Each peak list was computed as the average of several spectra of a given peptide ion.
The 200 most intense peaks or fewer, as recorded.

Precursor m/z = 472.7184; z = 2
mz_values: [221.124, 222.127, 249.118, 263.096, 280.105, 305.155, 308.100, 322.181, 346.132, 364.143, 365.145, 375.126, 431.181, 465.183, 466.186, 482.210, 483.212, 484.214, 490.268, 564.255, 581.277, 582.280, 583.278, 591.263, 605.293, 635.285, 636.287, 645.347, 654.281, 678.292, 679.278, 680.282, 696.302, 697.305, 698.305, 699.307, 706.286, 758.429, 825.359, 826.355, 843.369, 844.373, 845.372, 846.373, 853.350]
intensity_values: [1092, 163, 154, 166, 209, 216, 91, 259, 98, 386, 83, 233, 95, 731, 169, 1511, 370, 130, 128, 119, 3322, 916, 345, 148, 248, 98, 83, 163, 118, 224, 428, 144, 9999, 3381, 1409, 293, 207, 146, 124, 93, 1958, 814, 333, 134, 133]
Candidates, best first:
  TFDVC[Carbamidomethyl]FR, 99%
Backbone bonds with an ion: 5 of 6
Explained peaks: [(696.302, "y5"), (697.305, "y5 isotope"), (581.277, "y4"), (843.369, "y6"), (482.210, "y3"), (698.305, "y5 2nd isotope"), (221.124, "a2"), (582.280, "y4 isotope"), (844.373, "y6 isotope"), (465.183, "y3-NH3"), (679.278, "y5-NH3"), (364.143, "b3"), (483.212, "y3 isotope"), (583.278, "y4 2nd isotope"), (845.372, "y6 2nd isotope"), (699.307, "y5 3rd isotope"), (322.181, "y2"), (375.126, "int. DVC[Carbamidomethyl]"), (678.292, "y5-H2O"), (305.155, "y2-NH3"), (280.105, "int. C[Carbamidomethyl]F-CO"), (466.186, "y3-NH3 isotope"), (263.096, "int. FD"), (222.127, "a2 isotope"), (249.118, "b2"), (680.282, "y5-NH3 isotope"), (846.373, "y6 3rd isotope"), (484.214, "y3 2nd isotope"), (825.359, "y6-H2O"), (564.255, "y4-NH3"), (346.132, "b3-H2O"), (826.355, "y6-H2O isotope"), (308.100, "int. C[Carbamidomethyl]F"), (365.145, "b3 isotope")]

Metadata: The sample originates from Zea mays. Fragmented by CID.